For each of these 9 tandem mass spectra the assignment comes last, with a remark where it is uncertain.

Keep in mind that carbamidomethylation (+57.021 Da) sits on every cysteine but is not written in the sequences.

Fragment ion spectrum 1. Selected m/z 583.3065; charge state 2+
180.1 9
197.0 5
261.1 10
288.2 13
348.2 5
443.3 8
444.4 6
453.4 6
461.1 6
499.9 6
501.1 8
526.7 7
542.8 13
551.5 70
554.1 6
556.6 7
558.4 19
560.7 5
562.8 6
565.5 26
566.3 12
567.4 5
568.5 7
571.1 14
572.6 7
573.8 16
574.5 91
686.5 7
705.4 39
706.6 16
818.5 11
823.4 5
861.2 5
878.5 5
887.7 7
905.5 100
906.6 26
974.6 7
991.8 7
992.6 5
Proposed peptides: {"LM[Oxidation]SIM[Oxidation]GNVLR": 0.99}
Molecular formula: C48H88N14O15S2
Share of listed intensity explained: 60%
Cleavages seen: 7 of 9
Peak labels: 288.2 [y2+], 558.4 [y5+], 705.4 [y6+], 818.5 [y7+], 905.5 [y8+], 453.4 [y8++], 526.7 [y9++], 261.1 [b2+], 348.2 [b3+], 461.1 [b4+], 878.5 [b8+], 991.8 [b9+], 443.3 [b4-H2O+], 974.6 [b9-NH3+], 574.5 [p-H2O++], 706.6 [y6+ isotope], 906.6 [y8+ isotope], 992.6 [b9+ isotope]

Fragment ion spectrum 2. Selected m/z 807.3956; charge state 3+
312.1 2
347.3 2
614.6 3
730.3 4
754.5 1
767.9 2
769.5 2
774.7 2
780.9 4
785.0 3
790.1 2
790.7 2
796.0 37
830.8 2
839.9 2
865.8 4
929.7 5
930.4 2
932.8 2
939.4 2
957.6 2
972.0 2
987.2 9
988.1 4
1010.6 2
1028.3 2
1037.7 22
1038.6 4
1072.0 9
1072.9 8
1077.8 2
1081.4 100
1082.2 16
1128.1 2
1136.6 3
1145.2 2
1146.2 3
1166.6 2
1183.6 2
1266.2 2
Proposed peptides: {"MQSTDQATVENLNELRQDLSK": 0.90}
Molecular formula: C98H166N30O39S
Share of listed intensity explained: 54%
Cleavages seen: 5 of 20
Peak labels: 730.3 [y12++], 865.8 [y15++], 929.7 [y16++], 987.2 [y17++], 1081.4 [y19++], 1072.0 [y19-H2O++], 1037.7 [y18++ or b18++]

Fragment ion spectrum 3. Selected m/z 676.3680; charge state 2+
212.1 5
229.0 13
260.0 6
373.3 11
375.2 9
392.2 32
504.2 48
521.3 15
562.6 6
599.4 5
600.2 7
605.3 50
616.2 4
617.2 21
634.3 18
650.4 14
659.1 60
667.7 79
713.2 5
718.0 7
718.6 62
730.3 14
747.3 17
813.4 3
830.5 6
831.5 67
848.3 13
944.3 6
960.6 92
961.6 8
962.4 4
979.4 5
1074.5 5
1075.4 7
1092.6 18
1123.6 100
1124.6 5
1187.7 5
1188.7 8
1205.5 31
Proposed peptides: {"NNYEILTMLLK": 0.99}
Molecular formula: C61H102N14O18S
Share of listed intensity explained: 88%
Cleavages seen: 9 of 10
Peak labels: 260.0 [y2+], 373.3 [y3+], 605.3 [y5+], 718.6 [y6+], 831.5 [y7+], 960.6 [y8+], 1123.6 [y9+], 562.6 [y9++], 229.0 [b2+], 392.2 [b3+], 521.3 [b4+], 634.3 [b5+], 747.3 [b6+], 848.3 [b7+], 979.4 [b8+], 1092.6 [b9+], 1205.5 [b10+], 813.4 [y7-H2O+], 212.1 [b2-NH3+], 375.2 [b3-NH3+], 616.2 [b5-H2O+], 617.2 [b5-NH3+], 730.3 [b6-NH3+], 962.4 [b8-NH3+], 1074.5 [b9-H2O+], 1075.4 [b9-NH3+], 1187.7 [b10-H2O+], 1188.7 [b10-NH3+], 504.2 [b4-NH3+ or y4+], 667.7 [p-H2O++], 961.6 [y8+ isotope], 1124.6 [y9+ isotope]

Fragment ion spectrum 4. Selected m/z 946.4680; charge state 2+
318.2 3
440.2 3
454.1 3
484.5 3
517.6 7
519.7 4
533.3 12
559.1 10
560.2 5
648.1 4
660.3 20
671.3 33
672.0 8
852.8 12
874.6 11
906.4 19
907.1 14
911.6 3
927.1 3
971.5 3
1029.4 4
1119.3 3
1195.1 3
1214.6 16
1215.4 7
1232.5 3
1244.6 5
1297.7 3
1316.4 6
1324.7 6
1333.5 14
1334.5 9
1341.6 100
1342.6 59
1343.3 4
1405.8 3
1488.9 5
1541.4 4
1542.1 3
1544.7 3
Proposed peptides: {"TSQSFPPTGDTITPLDSK": 0.90}
Molecular formula: C82H130N20O31
Share of listed intensity explained: 77%
Cleavages seen: 8 of 17
Protein match: Protein piccolo (Pclo, Q9QYX7)
Protein positions: 745-762
Peak labels: 559.1 [y5+], 660.3 [y6+], 874.6 [y8+], 1244.6 [y12+], 1341.6 [y13+], 671.3 [y13++], 1488.9 [y14+], 852.8 [y16++], 648.1 [b6+], 1119.3 [b11+], 1232.5 [b12+], 1333.5 [b13+], 971.5 [y9-H2O+], 1029.4 [y10-NH3+], 1324.7 [y13-NH3+], 533.3 [b5-H2O+], 1214.6 [b12-H2O+], 1316.4 [b13-NH3+], 560.2 [y5+ isotope], 1334.5 [b13+ isotope], 1342.6 [y13+ isotope]

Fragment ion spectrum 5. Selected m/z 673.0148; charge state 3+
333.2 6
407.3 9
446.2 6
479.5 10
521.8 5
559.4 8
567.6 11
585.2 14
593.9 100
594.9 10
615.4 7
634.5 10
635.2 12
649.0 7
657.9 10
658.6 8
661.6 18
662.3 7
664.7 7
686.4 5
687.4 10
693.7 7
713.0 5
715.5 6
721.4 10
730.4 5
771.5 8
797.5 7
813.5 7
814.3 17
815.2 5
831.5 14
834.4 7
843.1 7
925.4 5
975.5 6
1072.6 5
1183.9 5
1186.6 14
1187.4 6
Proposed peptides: {"QKEFVAQPNCQQLLASR": 0.99}
Molecular formula: C86H141N27O27S
Share of listed intensity explained: 66%
Cleavages seen: 8 of 16
Peak labels: 333.2 [y3+], 446.2 [y4+], 559.4 [y5+], 687.4 [y6+], 975.5 [y8+], 1186.6 [y10+], 593.9 [y10++], 657.9 [y11++], 693.7 [y12++], 831.5 [b7+], 521.8 [b9++], 843.1 [b14++], 797.5 [y7-H2O+], 479.5 [y8-H2O++], 1072.6 [y9-NH3+], 649.0 [y11-H2O++], 615.4 [b5-NH3+], 686.4 [b6-NH3+], 813.5 [b7-H2O+], 814.3 [b7-NH3+], 585.2 [y10-NH3++ or y10-H2O++], 815.2 [b7-NH3+ isotope], 1187.4 [y10+ isotope]

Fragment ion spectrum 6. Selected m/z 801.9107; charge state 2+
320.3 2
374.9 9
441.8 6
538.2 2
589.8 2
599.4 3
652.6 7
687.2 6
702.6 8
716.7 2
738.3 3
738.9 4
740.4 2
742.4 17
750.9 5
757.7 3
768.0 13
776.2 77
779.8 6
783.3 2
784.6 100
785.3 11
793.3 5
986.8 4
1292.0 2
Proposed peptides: unidentified

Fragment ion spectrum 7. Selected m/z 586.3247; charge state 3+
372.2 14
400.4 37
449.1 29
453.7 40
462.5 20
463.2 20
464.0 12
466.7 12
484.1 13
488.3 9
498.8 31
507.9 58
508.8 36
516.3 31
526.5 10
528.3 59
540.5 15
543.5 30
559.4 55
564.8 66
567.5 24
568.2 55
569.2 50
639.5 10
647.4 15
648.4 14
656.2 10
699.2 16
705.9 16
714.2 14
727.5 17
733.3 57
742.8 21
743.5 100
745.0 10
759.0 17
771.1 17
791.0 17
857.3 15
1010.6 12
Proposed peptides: no peptide assigned

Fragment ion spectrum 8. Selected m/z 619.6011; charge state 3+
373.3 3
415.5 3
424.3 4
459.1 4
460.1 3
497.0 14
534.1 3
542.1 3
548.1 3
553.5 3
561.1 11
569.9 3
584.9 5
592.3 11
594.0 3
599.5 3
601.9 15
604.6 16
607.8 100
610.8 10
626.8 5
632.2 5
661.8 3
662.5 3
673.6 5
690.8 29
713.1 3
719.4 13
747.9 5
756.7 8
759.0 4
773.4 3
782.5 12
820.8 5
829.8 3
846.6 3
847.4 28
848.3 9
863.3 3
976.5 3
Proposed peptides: {"ESEMKM[Oxidation]EEQSDQLEK": 0.98}
Molecular formula: C73H121N19O33S2
Share of listed intensity explained: 41%
Cleavages seen: 8 of 14
Peak labels: 632.2 [y5+], 719.4 [y6+], 847.4 [y7+], 424.3 [y7++], 976.5 [y8+], 553.5 [y9++], 626.8 [y10++], 690.8 [y11++], 820.8 [y13++], 569.9 [b9++], 459.1 [b4-H2O+], 863.3 [b7-H2O+], 782.5 [b13-H2O++], 561.1 [b9-H2O++ or b9-NH3++], 604.6 [b10-H2O++ or b10-NH3++], 848.3 [y7+ isotope]

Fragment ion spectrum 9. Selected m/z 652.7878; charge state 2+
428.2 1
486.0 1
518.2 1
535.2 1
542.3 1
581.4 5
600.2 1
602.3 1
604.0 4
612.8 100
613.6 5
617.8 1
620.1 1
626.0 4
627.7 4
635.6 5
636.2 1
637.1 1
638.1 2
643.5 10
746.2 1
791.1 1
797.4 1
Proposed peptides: unknown

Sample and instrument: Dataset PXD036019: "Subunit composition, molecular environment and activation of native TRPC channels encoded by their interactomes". Organisms in this study: Mus musculus and Rattus norvegicus. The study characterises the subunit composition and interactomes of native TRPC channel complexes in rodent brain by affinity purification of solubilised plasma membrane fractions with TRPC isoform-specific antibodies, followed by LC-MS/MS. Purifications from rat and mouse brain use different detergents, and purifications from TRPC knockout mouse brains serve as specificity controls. Digestion was done with trypsin. The fragment scans are low resolution (about ±0.5 m/z).